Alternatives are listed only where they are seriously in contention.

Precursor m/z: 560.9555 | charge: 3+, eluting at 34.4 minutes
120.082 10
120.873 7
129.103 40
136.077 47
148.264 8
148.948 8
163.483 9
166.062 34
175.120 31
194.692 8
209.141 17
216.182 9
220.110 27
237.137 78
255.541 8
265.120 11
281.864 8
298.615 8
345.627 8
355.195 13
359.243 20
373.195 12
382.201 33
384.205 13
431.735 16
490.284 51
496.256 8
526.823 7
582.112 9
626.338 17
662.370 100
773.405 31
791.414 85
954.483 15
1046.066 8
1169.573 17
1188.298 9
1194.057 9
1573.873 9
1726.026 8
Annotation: 175.120 (y1 +R), 359.243 (y3 +AI), 490.284 (y4 +M), 662.370 (y6 +TA), 791.414 (y7 +E), 954.483 (y8 +Y), 1169.573 (y10 +NT), 237.137 (b2 +VH), 384.205 (b3 +F), 773.405 (y7-H2O), 355.195 (b6-H2O 2+), 209.141 (a2), 265.120 (int(TY)), 120.082 (Imm-F), 136.077 (Imm-Y)
Assignment: VHFKNTYETAMAIR, probability 0.99
Modified residues: none
Chemical formula: C75H117N21O21S
Monoisotopic mass: 1679.8454 Da
Mass error: -0.4 ppm
Explained intensity: 62%
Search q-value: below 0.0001
Source protein: Large ribosomal subunit protein uL22 (LOC113503318, A0A7E5WJV7)
Location: 24-37
Organism: Trichoplusia ni
Neutral mass: 1679.845 Da

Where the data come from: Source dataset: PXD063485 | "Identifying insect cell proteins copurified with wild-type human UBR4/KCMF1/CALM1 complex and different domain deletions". Sample organism: Trichoplusia ni. Peptides were produced with trypsin as the protease. Instrument = Orbitrap Exploris 480; fragmentation = HCD.